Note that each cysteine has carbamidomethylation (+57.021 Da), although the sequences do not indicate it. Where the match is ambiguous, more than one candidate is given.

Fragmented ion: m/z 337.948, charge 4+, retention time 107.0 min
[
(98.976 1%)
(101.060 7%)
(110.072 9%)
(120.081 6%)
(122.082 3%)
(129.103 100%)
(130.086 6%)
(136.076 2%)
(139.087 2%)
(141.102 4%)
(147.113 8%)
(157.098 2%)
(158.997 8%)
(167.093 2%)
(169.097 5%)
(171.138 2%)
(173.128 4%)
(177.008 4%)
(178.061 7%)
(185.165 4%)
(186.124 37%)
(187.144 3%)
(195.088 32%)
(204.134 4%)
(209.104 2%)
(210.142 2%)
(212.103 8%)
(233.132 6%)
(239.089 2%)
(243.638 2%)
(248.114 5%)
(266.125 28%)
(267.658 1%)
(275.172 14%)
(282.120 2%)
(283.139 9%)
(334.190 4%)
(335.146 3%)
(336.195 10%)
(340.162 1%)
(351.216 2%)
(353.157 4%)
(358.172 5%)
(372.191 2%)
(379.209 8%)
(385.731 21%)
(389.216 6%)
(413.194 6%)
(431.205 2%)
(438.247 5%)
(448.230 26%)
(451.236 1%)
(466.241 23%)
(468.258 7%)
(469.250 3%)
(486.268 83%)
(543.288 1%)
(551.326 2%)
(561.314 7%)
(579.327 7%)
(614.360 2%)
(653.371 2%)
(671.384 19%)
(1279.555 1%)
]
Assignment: GHALSIVGKPNAGK
Confidence in the match: 0.99
Intensity explained: 81% | Cleavages seen: 12 of 13 | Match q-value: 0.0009 | Organism: Helicobacter pylori | Neutral mass: 1347.763 Da
Labelled peaks: 110.072 (imm. H), 129.103 (y1-H2O), 130.086 (y1-NH3), 147.113 (y1), 157.098 (int(VG)), 167.093 (a2), 186.124 (y2-H2O), 195.088 (b2), 204.134 (y2), 209.104 (int(HA)), 212.103 (int(PN)), 243.638 (y5²⁺), 248.114 (b3-H2O), 266.125 (b3), 275.172 (y3), 283.139 (int(PNA)), 336.195 (y7²⁺), 340.162 (int(PNAG)), 351.216 (a4), 372.191 (y4-NH3), 379.209 (b4), 385.731 (y8²⁺), 389.216 (y4), 438.247 (a5), 448.230 (b5-H2O), 466.241 (b5), 486.268 (y5), 561.314 (b6-H2O), 579.327 (b6), 614.360 (y6), 671.384 (y7)

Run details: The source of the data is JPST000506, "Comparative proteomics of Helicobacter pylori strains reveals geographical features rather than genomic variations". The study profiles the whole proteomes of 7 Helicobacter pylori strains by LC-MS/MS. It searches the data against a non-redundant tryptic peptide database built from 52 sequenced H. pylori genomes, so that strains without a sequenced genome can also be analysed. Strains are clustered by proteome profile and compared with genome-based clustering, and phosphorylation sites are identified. Recorded for this sample: organism: Helicobacter pylori. Protease: trypsin.